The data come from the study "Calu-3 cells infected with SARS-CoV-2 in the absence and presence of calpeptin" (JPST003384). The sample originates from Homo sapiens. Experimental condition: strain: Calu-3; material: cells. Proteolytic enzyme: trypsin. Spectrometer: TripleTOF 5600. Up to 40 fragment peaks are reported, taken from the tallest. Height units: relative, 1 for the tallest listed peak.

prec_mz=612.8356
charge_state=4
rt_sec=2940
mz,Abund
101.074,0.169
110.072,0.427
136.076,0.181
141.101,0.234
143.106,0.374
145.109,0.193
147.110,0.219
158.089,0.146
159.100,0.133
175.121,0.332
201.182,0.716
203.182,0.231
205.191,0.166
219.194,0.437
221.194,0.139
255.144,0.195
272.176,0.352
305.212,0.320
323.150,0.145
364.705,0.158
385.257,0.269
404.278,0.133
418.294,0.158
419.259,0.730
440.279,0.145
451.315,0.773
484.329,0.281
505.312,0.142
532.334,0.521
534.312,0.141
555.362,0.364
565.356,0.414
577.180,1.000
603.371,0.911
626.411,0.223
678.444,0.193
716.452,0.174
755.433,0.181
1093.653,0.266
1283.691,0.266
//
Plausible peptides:
- [+304.2054]-NLALC[+45.9877]PANHAPLQEAAVIPR, firm
Mass error: +2.0 ppm
Explained intensity: 45%
Bond coverage: 12 of 19
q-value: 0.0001
Protein's organism: Homo sapiens
Neutral mass: 2447.313 Da
Stretches of unproven order: C5-A10, P11-Q13
Peak annotations:
175.12 y1
272.18 y2
385.26 y3
484.33 y4
555.36 y5
626.41 y6
755.43 y7
1093.65 y10
419.26 b1
532.33 b2
603.37 b3
716.45 b4
255.14 y2-NH3
323.15 ANH internal
110.07 immonium H
305.21 whole tag